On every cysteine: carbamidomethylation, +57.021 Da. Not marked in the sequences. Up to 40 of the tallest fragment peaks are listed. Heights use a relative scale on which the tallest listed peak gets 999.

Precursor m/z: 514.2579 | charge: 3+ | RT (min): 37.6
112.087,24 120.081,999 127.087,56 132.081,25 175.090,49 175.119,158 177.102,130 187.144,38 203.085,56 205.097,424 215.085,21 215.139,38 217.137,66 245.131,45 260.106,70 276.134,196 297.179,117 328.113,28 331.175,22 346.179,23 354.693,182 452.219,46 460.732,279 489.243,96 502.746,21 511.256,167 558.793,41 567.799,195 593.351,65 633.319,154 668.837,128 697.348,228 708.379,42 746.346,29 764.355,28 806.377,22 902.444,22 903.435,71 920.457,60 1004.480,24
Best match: FGAMLTPDDYVRR
Estimated confidence: 0.99
PTMs: none
Chemical formula: C68H105N19O20S
Calculated monoisotopic mass: 1539.7504 Da
Mass error: +1.0 ppm
Matched intensity: 94%
Neutral mass: 1539.752 Da
Identified fragments:
112.087,imm(R-NH3)
120.081,imm(F)
175.090,AM-CO internal
175.119,y1
177.102,a2
187.144,LT-CO internal
203.085,AM internal
205.097,b2
215.139,LT internal
217.137,ML-CO internal
245.131,ML internal
260.106,GAM internal
276.134,b3
297.179,y4++
328.113,PDD internal
346.179,y5-NH3++
354.693,y5++
452.219,y7-NH3++
460.732,y7++
502.746,y8-NH3++
511.256,y8++
558.793,y9-H2O++
567.799,y9++
593.351,y4
633.319,y10++
668.837,y11++
697.348,y12++
708.379,y5
746.346,PDDYVR internal
806.377,y6-NH3
902.444,y7-H2O
903.435,y7-NH3
920.457,y7
1004.480,y8-NH3

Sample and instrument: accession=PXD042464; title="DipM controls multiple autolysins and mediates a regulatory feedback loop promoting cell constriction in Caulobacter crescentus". Species: Caulobacter vibrioides. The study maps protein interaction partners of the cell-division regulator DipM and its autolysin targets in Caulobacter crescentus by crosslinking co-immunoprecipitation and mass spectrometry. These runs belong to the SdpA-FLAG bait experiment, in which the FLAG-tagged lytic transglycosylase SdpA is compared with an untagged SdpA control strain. Recorded for this sample: strain: NA1000 derivative; material: cells; extract: anti-FLAG co-immunoprecipitation after formaldehyde crosslinking. Proteolysis was carried out with trypsin. Measured on Q Exactive Plus (HCD).